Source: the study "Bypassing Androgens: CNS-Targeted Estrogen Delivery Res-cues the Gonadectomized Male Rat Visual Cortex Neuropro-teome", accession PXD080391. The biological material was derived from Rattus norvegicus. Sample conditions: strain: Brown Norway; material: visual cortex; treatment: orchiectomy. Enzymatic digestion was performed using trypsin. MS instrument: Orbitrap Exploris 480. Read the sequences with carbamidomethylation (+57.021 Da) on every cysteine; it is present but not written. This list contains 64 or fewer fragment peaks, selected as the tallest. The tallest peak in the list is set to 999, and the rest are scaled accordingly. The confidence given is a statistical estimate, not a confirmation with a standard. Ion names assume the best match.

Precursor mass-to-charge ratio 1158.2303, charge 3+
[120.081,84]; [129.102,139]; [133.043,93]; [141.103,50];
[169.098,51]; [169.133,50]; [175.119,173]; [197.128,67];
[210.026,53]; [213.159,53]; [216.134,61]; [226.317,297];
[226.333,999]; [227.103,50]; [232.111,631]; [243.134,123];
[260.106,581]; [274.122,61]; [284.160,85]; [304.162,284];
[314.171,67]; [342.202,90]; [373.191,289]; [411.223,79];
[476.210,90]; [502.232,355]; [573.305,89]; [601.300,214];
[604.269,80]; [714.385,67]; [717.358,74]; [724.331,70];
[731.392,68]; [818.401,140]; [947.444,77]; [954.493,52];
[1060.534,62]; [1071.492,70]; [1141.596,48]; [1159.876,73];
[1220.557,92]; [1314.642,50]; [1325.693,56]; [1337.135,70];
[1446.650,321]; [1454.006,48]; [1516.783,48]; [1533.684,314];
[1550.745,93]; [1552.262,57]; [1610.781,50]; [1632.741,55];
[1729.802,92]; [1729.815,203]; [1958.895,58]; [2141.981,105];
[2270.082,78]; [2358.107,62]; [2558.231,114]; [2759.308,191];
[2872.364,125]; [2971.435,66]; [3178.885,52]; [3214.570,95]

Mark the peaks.
mz,ion
175.119,y1
304.162,y2
476.210,y4
604.269,y5
717.358,y6
818.401,y7
947.444,y8
1060.534,y9
1220.557,y10
1446.650,y12
1533.684,y13
1632.741,y14
1729.802,y15
2141.981,y19
1071.492,y19^2
2270.082,y20
2759.308,y25
2872.364,y26
2971.435,y27
1550.745,y28^2
260.106,b2
373.191,b3
502.232,b4
601.300,b5
714.385,b6
133.043,a1
232.111,a2
573.305,a5
169.133,internal PV-CO
197.128,internal PV
213.159,internal VL
216.134,internal SK
227.103,internal PE
243.134,internal LE
274.122,internal CL
284.160,internal PVS
342.202,internal VLE

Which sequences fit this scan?
CVLEVISDSLSKPSPMPVSPECLETLQGDER, almost certain

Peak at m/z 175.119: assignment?
The peak at m/z 175.119 comes from y1, that is, the last residue (R), charge 1+.

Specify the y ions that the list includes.
y1, y2, y4, y5, y6, y7, y8, y9, y10, y12, y13, y14, y15, y19, y20, y25, y26, y27 and y28.